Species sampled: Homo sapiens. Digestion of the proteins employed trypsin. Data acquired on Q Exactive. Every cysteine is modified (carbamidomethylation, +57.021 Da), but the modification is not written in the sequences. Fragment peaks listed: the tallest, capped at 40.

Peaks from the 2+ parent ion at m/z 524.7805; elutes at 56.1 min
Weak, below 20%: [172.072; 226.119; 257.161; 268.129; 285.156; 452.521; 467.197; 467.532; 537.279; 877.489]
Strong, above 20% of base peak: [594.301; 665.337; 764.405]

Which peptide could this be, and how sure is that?
* NGLVAGFQSR, 99%

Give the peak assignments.
y4 at 537.279 | y5 at 594.301 | y6 at 665.337 | y7 at 764.405 | y8 at 877.489 | b2 at 172.072 | b3 at 285.156 | b3-17 at 268.129 | a3 at 257.161